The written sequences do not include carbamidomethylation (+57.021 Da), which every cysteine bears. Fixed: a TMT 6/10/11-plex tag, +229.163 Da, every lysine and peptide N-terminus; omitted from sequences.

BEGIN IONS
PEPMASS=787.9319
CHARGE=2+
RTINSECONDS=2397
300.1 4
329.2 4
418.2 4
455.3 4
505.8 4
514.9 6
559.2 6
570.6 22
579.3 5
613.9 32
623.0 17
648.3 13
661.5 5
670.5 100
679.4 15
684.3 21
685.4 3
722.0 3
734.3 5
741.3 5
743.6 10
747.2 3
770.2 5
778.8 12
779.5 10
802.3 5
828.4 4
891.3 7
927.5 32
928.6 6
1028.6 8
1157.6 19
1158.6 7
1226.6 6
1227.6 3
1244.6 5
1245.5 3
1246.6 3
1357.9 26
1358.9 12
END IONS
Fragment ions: 418.2 = y4, 648.3 = y6 +TE, 747.2 = y7 +V, 891.3 = y9 +GS, 1246.6 = y12 +NQI, 329.2 = b1 +V, 684.3 = b4 +NQI, 741.3 = b5 +G, 828.4 = b6 +S, 927.5 = b7 +V, 1028.6 = b8 +T, 1157.6 = b9 +E, 1244.6 = b10 +S, 1357.9 = b11 +I, 1226.6 = b10-H2O, 778.8 = precursor-H2O²⁺, 685.4 = b4 13C, 928.6 = b7 13C, 1158.6 = b9 13C, 1245.5 = b10 13C, 1358.9 = b11 13C
Call: VNQIGSVTESIQA
How sure: low
Alternatives: VNQIGSVTESLQA, low
I/L variants: identical fragment masses.
Precursor neutral mass: 1573.849 Da

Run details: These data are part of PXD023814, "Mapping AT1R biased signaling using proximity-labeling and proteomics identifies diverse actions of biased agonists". Sample source (organism): Homo sapiens. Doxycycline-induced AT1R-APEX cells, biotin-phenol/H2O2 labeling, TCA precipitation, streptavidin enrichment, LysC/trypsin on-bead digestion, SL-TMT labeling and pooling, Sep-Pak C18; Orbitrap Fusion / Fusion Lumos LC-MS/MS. Experimental condition: material: cells (streptavidin-enriched proximity-labeled proteins); genotype: doxycycline-inducible AT1R-APEX overexpression; extract: biotin-streptavidin enrichment; method: TMT multiplexed labeling, Orbitrap. Peptides were produced with trypsin as the protease. Fragmented using CID. MS2 resolution: low (0.5 m/z tolerance).